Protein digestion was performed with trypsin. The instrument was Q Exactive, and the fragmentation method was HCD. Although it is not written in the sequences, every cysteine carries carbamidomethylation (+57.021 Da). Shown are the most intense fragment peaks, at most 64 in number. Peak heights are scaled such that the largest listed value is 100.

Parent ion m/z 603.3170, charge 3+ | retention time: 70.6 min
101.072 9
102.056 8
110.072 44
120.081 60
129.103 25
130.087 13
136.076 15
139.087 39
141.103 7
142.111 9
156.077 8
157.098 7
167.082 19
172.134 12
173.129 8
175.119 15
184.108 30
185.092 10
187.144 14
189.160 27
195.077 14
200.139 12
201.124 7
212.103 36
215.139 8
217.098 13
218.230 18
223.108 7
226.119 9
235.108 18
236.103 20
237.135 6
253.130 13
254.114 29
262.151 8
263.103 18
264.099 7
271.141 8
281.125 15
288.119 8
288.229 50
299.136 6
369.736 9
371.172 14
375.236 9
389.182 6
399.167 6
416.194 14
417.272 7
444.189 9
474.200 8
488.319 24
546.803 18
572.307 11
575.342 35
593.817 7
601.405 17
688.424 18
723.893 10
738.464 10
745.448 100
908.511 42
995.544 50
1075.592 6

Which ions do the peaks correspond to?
[(175.12, "y1 +R"), (262.15, "y2 +S"), (375.24, "y3 +I"), (488.32, "y4 +L"), (601.41, "y5 +L"), (738.46, "y6 +H"), (369.74, "y6²⁺"), (1075.59, "y9 +SSY"), (723.89, "y11²⁺ +K[+114.0429]E"), (263.10, "b2 +FD"), (593.82, "y10-H2O²⁺"), (235.11, "a2"), (102.06, "immonium E"), (110.07, "immonium H"), (120.08, "immonium F"), (136.08, "immonium Y")]

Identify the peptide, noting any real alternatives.
FDVK[+114.0429]ESSYHLLISR 0.99

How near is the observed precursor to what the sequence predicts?
Error +1.5 ppm vs. calculated m/z 603.3161.